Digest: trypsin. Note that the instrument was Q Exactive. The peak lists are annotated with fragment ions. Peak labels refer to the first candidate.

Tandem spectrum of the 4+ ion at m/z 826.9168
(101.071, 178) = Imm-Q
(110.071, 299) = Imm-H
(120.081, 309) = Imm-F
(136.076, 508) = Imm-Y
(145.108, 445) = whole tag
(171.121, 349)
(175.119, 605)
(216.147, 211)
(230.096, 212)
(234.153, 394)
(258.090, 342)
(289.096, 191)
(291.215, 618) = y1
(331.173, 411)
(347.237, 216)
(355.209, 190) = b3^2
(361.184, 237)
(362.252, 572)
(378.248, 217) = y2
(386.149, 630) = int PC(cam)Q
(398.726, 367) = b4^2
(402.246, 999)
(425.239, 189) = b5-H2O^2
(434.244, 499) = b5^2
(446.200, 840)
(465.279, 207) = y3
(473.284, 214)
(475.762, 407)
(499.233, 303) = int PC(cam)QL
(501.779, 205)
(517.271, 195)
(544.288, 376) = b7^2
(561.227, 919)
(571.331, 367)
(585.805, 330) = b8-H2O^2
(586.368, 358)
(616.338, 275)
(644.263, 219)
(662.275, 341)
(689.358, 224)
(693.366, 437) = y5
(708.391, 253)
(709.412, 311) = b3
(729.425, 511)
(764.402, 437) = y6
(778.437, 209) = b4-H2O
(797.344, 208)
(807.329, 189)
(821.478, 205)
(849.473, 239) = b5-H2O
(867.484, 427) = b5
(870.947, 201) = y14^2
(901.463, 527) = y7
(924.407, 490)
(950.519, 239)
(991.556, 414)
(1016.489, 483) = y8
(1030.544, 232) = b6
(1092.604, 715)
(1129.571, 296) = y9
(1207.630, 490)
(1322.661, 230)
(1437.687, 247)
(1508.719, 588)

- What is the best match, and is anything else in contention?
  (itraq4)-K(itraq4)YESAYGTQFTPC(cam)QLLLDHANNSSK(itraq4)
Posterior probability: 99%

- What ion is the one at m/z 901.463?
  The ion at m/z 901.463 is y7, corresponding to the last 7 residues (HANNSSK), charge 1+.

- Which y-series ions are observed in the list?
  y1, y2, y3, y5, y6, y7, y8, y9 and y14.